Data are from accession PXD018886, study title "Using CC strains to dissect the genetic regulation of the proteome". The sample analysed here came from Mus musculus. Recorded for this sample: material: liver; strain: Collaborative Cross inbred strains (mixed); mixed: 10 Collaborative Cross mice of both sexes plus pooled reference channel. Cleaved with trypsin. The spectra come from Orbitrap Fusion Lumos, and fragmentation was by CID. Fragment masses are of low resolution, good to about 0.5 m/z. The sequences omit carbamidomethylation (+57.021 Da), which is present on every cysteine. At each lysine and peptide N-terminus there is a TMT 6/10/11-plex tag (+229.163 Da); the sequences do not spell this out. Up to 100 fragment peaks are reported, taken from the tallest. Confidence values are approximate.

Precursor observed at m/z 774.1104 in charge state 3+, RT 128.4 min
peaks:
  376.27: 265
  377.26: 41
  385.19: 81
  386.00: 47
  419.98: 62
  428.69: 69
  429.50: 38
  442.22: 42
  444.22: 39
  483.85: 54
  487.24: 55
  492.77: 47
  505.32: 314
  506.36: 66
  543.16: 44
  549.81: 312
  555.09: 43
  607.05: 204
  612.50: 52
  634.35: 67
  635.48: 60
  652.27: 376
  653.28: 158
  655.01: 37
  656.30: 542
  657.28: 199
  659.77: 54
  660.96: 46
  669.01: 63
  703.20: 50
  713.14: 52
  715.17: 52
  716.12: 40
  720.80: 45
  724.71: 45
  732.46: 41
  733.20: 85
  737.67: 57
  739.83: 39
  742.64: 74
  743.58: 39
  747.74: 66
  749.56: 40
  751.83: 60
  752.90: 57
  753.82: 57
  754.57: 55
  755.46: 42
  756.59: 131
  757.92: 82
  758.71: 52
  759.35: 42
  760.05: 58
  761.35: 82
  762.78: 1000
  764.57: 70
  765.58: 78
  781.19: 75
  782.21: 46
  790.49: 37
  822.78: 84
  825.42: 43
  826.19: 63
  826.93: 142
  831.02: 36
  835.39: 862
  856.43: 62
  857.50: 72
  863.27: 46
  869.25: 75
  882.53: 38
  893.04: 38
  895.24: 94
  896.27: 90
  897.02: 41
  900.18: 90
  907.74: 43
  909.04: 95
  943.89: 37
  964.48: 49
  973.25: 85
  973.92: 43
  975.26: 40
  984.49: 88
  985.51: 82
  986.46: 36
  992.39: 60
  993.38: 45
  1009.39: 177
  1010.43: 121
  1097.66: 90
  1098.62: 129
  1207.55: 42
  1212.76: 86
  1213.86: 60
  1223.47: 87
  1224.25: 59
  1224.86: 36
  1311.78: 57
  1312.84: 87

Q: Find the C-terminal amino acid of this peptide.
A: That is lysine (K).

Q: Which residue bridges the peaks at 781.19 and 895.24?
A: Observed 114.05, residue mass 114.04, matched to asparagine (N).

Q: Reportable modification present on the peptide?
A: No, nothing to report.

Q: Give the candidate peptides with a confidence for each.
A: VLTLLSQIDVNNEFEK
Est. probability: 99%

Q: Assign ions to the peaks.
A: y1 at 376.27, y2 at 505.32, y3 at 652.27, y4 at 781.19, y5 at 895.24, y6 at 1009.39, y8 at 1223.47, y10²⁺ at 733.20, b2 at 442.22, b3 at 543.16, b5²⁺ at 385.19, b6 at 856.43, b7 at 984.49, b8 at 1097.66, b8²⁺ at 549.81, b9 at 1212.76, b9²⁺ at 607.05, b10 at 1311.78, b13²⁺ at 835.39, b15²⁺ at 973.25, y2-H2O at 487.24, b12-H2O²⁺ at 761.35, b4 or b10²⁺ at 656.30, y1+i at 377.26, y2+i at 506.36, y3+i at 653.28, y4+i at 782.21, y6+i at 1010.43, b9+i at 1213.86

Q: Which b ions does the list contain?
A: b2, b3, b5, b6, b7, b8, b9, b10, b13 and b15.

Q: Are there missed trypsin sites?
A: None.